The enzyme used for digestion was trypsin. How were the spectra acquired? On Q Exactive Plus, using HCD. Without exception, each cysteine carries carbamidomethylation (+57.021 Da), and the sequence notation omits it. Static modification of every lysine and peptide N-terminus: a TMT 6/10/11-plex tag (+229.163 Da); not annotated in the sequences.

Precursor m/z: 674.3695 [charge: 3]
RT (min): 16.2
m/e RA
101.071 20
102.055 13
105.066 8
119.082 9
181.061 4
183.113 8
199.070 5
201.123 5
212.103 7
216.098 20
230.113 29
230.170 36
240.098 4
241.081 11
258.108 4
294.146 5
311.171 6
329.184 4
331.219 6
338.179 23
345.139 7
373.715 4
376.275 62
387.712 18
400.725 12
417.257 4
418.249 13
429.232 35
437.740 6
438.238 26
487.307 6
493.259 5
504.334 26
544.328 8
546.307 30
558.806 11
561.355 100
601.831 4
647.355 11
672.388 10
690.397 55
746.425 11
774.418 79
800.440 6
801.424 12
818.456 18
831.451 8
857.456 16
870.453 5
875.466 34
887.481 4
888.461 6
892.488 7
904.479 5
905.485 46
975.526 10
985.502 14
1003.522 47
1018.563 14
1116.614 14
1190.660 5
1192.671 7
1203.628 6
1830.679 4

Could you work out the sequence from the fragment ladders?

Charge 3+ and m/z 674.3695 put the neutral mass of the precursor at 2020.087 Da.

y ions read from the C-terminal end; the starting point is water plus a proton (19.018):
y1 376.275: +357.257 = K(+229.16)
y2 504.334: +128.059 = Q
y3 561.355: +57.021 = G
y4 690.397: +129.042 = E
y5 818.456: +128.059 = Q
y6 905.485: +87.029 = S
y7 1018.563: +113.078 = L/I
Going from the last y ion to the whole peptide (MH+): 1002.53 = a gap, left open

b series from the N-terminal end, starting value H+ (1.007):
b1 331.219: +330.212 = T with the terminal +229.16
b2 418.249: +87.030 = S
b3 546.307: +128.058 = Q
b5 774.418: +228.111 = a gap (could be D + L/I, or E + V, or M + P, in either order)
b6 875.466: +101.048 = T
b7 1003.522: +128.056 = Q
b8 1116.614: +113.092 = L/I

These steps get as far as TSQ<gap 228.111>TQLSQEGQK, leaving the gaps open. L is written for L/I.

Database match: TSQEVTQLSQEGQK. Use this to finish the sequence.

EV accounts for the 228.111 gap (calc. 228.111).
Whole peptide: calculated 2020.084 Da, measured 2020.087.

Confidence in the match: 99%
Peak identities: 101.071 -> imm. Q | 102.055 -> imm. E | 183.113 -> int. VT-H2O | 201.123 -> int. VT | 212.103 -> int. TQ-H2O | 216.098 -> int. SQ | 230.113 -> int. TQ | 230.170 -> intact tag | 240.098 -> int. QE-H2O | 258.108 -> int. QE | 311.171 -> int. VTQ-H2O | 329.184 -> int. VTQ | 331.219 -> b1 | 345.139 -> int. SQE | 376.275 -> y1 | 400.725 -> y5-H2O++ | 418.249 -> b2 | 487.307 -> y2-NH3 | 504.334 -> y2 | 544.328 -> y3-NH3 | 546.307 -> b3 | 561.355 -> y3 | 672.388 -> y4-H2O | 690.397 -> y4 | 746.425 -> a5 | 774.418 -> b5 | 800.440 -> y5-H2O | 801.424 -> y5-NH3 | 818.456 -> y5 | 857.456 -> b6-H2O | 875.466 -> b6 | 887.481 -> y6-H2O | 888.461 -> y6-NH3 | 905.485 -> y6 | 975.526 -> a7 | 1003.522 -> b7 | 1018.563 -> y7 | 1116.614 -> b8